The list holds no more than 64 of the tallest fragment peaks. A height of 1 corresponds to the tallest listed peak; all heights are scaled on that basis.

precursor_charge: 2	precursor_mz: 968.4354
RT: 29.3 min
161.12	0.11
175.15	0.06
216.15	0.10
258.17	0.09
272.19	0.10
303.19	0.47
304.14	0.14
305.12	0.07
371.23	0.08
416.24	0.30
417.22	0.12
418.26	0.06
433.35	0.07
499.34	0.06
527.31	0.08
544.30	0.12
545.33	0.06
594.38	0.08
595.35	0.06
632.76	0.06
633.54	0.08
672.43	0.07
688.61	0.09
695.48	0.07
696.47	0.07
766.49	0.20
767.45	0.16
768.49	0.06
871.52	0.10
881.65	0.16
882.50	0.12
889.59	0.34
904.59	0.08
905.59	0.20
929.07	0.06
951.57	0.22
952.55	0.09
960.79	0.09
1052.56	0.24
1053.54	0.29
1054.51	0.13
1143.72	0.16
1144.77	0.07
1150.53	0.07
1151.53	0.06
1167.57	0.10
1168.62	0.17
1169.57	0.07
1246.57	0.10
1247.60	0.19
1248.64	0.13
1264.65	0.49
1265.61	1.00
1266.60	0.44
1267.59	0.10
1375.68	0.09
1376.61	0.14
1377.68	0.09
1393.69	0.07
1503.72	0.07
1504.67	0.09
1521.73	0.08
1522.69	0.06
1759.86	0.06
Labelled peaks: 175.15 y1, 272.19 y2-NH3, 304.14 b2, 417.22 b3, 527.31 b4-H2O, 545.33 b4, 594.38 y5, 695.48 y6, 696.47 y13++, 766.49 y7, 1052.56 y10, 1246.57 y12-NH3
Peptide: [+42.0106]-M[+15.9949]NLQQPNGNDATGTFNR
How sure: 0.90
Competing matches: none found
Mods: acetylation on the N-terminus and oxidation on M1; Calculated monoisotopic mass: 1934.8541 Da; Mass error: +1.1 ppm; Matched intensity: 15%; Cleavages seen: 8 of 16; Measured neutral mass: 1934.856 Da

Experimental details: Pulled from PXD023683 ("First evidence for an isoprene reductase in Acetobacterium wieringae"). Pooled cell aggregates bead-beaten, 30 kDa filter washed, FASP with DTT/iodoacetamide and trypsin; nanoLC C18 30 min gradient, Orbitrap Fusion Lumos positive ESI data-dependent acquisition, label-free. Experimental condition: organism: enrichment culture (Acetobacterium wieringae and Comamonas sp.); material: cells; medium: H2/bicarbonate minimal medium; treatment: no isoprene; time: 10 days. The peptides result from digestion with trypsin. Instrument: Orbitrap Fusion Lumos, HCD. Low-resolution MS/MS; allow 0.5 m/z on fragment masses.